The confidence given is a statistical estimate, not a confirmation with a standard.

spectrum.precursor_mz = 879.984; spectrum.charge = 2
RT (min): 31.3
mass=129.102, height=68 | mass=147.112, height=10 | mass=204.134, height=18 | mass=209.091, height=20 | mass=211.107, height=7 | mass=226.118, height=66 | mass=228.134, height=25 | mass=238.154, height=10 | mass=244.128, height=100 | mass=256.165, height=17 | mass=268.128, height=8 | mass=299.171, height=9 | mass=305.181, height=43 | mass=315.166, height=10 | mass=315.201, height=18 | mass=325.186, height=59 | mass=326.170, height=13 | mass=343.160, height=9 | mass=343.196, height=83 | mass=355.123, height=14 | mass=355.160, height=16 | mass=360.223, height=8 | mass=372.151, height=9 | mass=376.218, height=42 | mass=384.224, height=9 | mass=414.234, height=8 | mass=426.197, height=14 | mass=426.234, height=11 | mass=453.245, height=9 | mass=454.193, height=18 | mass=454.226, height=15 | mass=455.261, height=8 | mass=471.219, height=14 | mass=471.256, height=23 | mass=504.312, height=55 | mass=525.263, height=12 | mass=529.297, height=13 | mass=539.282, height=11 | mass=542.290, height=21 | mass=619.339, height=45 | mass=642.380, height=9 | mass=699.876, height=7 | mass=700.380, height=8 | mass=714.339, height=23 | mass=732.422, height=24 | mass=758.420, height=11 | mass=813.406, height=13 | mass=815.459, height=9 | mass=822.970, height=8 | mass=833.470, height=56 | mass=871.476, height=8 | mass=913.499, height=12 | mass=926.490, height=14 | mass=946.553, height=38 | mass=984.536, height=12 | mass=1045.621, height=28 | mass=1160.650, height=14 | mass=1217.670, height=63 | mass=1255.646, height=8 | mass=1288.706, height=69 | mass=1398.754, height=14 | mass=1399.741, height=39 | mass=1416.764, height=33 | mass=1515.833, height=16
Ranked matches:
#1 DKVQAGDVITIDKATGK	almost certain
Mods: none
Molecular formula: C75H131N21O27
Calculated mass: 1757.9523 Da
Share of listed intensity explained: 83%
Measured neutral mass: 1757.953 Da
Residues whose order the peaks leave open: D1-K2
Fragment assignments: y1-H2O+ 129.102 | y1+ 147.112 | y2+ 204.134 | b2-H2O+ 226.118 | int VQ 228.134 | b2+ 244.128 | int VQA 299.171 | y3+ 305.181 | int DKA 315.166 | a3+ 315.201 | b3-H2O+ 325.186 | b3-NH3+ 326.170 | int AGDV 343.160 | b3+ 343.196 | int QAGD 372.151 | y4+ 376.218 | b4-H2O+ 453.245 | b4-NH3+ 454.226 | b4+ 471.256 | y5+ 504.312 | b5-NH3+ 525.263 | b5+ 542.290 | y6+ 619.339 | y14-H2O++ 699.876 | y14-H2O++ isotope 700.380 | b7+ 714.339 | y7+ 732.422 | y15++ 758.420 | b8+ 813.406 | y8-H2O+ 815.459 | y8+ 833.470 | b9+ 926.490 | y9+ 946.553 | y10+ 1045.621 | y11+ 1160.650 | y12+ 1217.670 | b12+ 1255.646 | y13+ 1288.706 | y14-H2O+ 1398.754 | y14-NH3+ 1399.741 | y14+ 1416.764 | y15+ 1515.833

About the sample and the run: The sample under study is from Homo sapiens. Experimental condition: clinical group: histologically normal; time: fetal; material: heart; extract: basic reversed-phase peptide fractionation; method: basic reversed-phase fractionation, LTQ Orbitrap Elite; fraction: 27. The peptides come from proteins digested with trypsin. Fragmentation method: HCD.